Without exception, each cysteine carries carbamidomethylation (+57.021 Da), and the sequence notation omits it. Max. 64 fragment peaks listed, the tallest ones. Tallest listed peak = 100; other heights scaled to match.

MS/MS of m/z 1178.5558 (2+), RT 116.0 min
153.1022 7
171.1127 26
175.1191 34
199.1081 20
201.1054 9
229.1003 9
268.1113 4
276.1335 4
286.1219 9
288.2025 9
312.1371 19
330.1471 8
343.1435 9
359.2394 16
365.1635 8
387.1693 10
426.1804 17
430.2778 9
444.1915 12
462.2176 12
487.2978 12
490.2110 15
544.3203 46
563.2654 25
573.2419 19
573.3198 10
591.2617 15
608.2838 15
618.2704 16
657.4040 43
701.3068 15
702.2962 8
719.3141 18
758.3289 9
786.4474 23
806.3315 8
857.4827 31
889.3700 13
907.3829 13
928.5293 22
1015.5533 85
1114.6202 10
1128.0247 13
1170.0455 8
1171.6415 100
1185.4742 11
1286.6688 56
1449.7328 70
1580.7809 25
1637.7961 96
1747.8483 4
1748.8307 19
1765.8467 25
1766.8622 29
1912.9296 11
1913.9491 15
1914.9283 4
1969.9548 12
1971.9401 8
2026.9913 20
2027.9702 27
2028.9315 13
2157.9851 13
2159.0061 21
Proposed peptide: TPMGGFQGMYDGVSAAELGGAAIR (prob. 99%)
Chemical formula: C101H158N28O33S2
Monoisotopic mass: 2355.0988 Da
Cleavages seen: 23 of 23
Protein match: Acetyl-CoA C-acetyltransferase (SPO3408, Q5LN04)
Position in protein: 12-35
Species: Ruegeria pomeroyi
Observed mass: 2355.097 Da
Residues whose order the peaks leave open: none
Matched peaks: 175.1191 y1 +R | 288.2025 y2 +I | 359.2394 y3 +A | 430.2778 y4 +A | 487.2978 y5 +G | 544.3203 y6 +G | 657.4040 y7 +L | 786.4474 y8 +E | 857.4827 y9 +A | 928.5293 y10 +A | 1015.5533 y11 +S | 1114.6202 y12 +V | 1171.6415 y13 +G | 1286.6688 y14 +D | 1449.7328 y15 +Y | 1580.7809 y16 +M | 1637.7961 y17 +G | 1765.8467 y18 +Q | 1912.9296 y19 +F | 1969.9548 y20 +G | 2157.9851 y22 +MG | 1128.0247 y23^2 +P | 199.1081 b2 +TP | 330.1471 b3 +M | 387.1693 b4 +G | 444.1915 b5 +G | 591.2617 b6 +F | 719.3141 b7 +Q | 907.3829 b9 +GM | 1185.4742 b11 +YD | 1747.8483 y18-H2O | 1748.8307 y18-NH3 | 312.1371 b3-H2O | 426.1804 b5-H2O | 573.2419 b6-H2O | 701.3068 b7-H2O | 702.2962 b7-NH3 | 758.3289 b8-H2O | 889.3700 b9-H2O | 171.1127 a2 | 563.2654 a6 | 1170.0455 prec-NH3^2 | 201.1054 PM-CO internal | 229.1003 PM internal | 276.1335 FQ internal | 286.1219 PMG internal | 343.1435 PMGG internal | 490.2110 PMGGF internal | 618.2704 PMGGFQ internal | 1766.8622 y18 iso1 | 1913.9491 y19 iso1 | 2159.0061 y22 iso1

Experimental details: Species in the dataset: Alteromonas macleodii and Ruegeria pomeroyi DSS-3. Conditions of this sample: strain: DSS-3; material: cells; medium: acetate. Proteins were subjected to digestion with trypsin. What were the spectra measured on? Orbitrap Fusion.